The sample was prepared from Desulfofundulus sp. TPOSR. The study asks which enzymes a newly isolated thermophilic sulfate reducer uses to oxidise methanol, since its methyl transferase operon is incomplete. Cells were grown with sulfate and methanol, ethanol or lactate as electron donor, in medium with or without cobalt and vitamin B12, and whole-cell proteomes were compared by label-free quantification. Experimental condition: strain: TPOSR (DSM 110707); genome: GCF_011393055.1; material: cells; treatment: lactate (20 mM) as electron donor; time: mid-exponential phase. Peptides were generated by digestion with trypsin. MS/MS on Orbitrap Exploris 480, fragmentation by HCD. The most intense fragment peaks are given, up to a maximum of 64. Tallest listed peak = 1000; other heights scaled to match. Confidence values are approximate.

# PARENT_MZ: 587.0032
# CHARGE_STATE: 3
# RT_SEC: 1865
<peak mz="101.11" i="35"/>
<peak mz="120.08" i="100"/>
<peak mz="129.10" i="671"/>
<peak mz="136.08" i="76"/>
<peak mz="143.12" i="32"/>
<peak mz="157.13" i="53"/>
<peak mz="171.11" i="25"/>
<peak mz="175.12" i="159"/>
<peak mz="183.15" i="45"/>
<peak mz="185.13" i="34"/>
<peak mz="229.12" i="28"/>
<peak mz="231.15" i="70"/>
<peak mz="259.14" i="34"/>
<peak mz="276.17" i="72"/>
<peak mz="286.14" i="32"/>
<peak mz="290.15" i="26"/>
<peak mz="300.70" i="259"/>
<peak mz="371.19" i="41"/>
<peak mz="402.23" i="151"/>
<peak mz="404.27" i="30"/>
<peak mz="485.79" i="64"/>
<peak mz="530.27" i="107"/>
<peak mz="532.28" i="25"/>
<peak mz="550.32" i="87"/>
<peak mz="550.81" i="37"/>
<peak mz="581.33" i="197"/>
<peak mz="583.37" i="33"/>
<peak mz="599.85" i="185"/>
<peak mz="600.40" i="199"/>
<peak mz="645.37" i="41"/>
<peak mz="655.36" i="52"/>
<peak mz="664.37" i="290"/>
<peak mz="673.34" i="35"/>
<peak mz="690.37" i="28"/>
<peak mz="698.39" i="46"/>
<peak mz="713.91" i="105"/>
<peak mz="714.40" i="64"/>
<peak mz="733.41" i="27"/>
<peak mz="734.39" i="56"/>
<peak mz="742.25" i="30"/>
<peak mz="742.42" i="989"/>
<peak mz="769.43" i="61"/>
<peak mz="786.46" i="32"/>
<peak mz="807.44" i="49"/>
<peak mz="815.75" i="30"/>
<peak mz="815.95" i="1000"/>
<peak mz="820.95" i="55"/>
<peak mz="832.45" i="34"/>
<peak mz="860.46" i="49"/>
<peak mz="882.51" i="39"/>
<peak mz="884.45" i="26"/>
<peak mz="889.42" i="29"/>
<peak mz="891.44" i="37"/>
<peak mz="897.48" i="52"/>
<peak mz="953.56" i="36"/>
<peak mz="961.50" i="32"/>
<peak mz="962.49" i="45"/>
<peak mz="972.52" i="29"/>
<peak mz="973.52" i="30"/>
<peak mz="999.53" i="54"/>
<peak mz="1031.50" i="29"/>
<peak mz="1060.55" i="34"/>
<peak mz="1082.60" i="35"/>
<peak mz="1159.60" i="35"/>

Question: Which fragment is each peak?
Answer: 175.12 y1 +R, 600.40 y5, 300.70 y5++, 786.46 y7 +AD, 485.79 y9++ +AL, 550.32 y10++ +E, 599.85 y11++ +V, 664.37 y12++ +E, 713.91 y13++ +V, 742.42 y14++ +G, 815.95 y15++ +F, 276.17 b2 +KF, 860.46 b8, 1159.60 b11 +LAD, 583.37 y5-NH3, 769.43 y7-NH3, 882.51 y8-NH3, 953.56 y9-NH3, 1082.60 y10-NH3, 655.36 y12-H2O++, 733.41 y14-H2O++, 807.44 y15-NH3++, 259.14 b2-NH3, 101.11 a1, 581.33 parent-NH3+++, 143.12 int(GL-CO), 157.13 int(AL-CO), 171.11 int(GL), 185.13 int(AL), 229.12 int(VE), 286.14 int(GVE), 371.19 int(ALAD), 120.08 Imm-F

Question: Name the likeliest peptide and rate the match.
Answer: {"KFGVEVEALADGLRVR": "confident, 99%"}

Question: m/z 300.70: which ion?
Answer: The ion y5++ gives the peak at m/z 300.70; it corresponds to the last 5 residues (GLRVR), charge 2+.

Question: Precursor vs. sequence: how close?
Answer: From the calculated m/z, 587.0002, an error of +5.1 ppm follows.

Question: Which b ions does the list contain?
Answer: b2, b8 and b11.